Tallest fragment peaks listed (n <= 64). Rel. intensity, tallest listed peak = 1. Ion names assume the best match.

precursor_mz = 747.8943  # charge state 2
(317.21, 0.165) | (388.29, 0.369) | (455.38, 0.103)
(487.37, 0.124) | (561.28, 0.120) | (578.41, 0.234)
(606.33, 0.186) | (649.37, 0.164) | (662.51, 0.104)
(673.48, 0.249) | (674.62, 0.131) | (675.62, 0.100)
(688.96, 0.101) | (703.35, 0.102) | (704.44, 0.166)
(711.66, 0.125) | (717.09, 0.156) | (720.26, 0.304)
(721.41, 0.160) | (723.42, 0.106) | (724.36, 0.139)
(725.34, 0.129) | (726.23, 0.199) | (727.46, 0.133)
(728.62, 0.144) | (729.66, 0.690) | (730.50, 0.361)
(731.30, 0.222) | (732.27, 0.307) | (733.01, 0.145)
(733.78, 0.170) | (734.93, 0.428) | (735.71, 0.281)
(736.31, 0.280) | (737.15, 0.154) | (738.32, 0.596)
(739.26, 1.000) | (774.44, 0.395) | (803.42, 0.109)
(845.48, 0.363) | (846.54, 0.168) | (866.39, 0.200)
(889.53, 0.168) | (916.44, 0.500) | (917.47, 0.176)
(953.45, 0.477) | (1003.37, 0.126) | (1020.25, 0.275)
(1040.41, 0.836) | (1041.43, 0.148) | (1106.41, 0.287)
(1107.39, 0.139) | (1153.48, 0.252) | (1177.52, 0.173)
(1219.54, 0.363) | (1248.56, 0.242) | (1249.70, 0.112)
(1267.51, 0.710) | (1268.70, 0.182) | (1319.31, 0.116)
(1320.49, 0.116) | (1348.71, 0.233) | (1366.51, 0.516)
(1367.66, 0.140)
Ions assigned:
m/z 606.33: y5
m/z 866.39: y7 +LF
m/z 953.45: y8 +S
m/z 1040.41: y9 +S
m/z 1153.48: y10 +L
m/z 1267.51: y11 +N
m/z 1366.51: y12 +V
m/z 889.53: b8
m/z 1003.37: b9 +N
m/z 1219.54: b11 +SE
m/z 724.36: b7-18
m/z 1041.43: y9 isotope
m/z 1268.70: y11 isotope
m/z 1367.66: y12 isotope
Peptide call: KVNLSSLFNSEEK
ID confidence: near certain, 99%
Modifications: none
Molecular formula: C65H107N17O23
Calculated monoisotopic mass: 1493.7726 Da
Mass error: +1.0 ppm
Explained intensity: 27%
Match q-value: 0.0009
Protein: WD repeat-containing protein JIP5 (JIP5, Q06214)
Position in protein: 166-178
Taxon: Saccharomyces cerevisiae
Measured neutral mass: 1493.774 Da

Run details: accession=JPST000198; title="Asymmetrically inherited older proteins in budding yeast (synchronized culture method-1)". Sample: Saccharomyces cerevisiae. Sample conditions: material: daughter cells; treatment: alpha-factor synchronization; time: one cell cycle after G1 release; fraction: fraction 12. Cleavage enzyme: trypsin. Analysis was carried out on LTQ Orbitrap. Fragments were measured at unit resolution, so match them within 0.5 m/z.